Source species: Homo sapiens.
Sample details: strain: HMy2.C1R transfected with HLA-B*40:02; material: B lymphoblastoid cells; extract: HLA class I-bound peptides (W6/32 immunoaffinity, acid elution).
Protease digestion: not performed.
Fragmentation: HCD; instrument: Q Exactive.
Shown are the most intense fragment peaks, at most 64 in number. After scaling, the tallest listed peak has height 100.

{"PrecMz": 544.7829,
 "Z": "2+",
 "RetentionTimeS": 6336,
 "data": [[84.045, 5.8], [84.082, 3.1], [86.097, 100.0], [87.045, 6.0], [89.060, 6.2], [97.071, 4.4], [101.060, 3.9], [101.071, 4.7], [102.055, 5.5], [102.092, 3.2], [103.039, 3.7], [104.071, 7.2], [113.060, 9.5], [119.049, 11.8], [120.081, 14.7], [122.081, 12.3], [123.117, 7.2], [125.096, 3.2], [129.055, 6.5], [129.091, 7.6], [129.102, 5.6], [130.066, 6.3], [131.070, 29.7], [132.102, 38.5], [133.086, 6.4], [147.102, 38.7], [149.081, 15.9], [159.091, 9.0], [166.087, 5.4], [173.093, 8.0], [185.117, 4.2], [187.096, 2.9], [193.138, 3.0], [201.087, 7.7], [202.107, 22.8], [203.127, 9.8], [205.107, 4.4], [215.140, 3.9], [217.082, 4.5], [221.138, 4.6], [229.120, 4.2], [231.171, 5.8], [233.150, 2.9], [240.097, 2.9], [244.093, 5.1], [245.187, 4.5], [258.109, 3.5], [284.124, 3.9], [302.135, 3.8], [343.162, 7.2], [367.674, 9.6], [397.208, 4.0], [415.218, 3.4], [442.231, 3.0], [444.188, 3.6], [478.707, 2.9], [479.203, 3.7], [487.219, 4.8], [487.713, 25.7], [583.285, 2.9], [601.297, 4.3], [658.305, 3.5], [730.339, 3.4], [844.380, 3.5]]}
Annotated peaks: 86.097 [imm(L/I)], 132.102 [y1], 159.091 [imm(W)], 173.093 [a2], 201.087 [b2], 231.171 [y2], 84.045 [imm(E-H2O)], 102.055 [imm(E)], 101.071 [imm(Q)], 601.297 [b5], 397.208 [b4-H2O], 284.124 [b3-H2O], 302.135 [b3], 444.188 [int(WEQ)], 415.218 [b4], 730.339 [b6], 583.285 [b5-H2O]
Rank 1: AETLWEQVL - 99%
Molecular formula: C50H77N11O16 | Precursor mass error: -3.4 ppm | Matched intensity: 37% | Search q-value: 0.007 | Protein match: Atlastin-2 (ATL2, Q8NHH9) | Protein positions: 538-546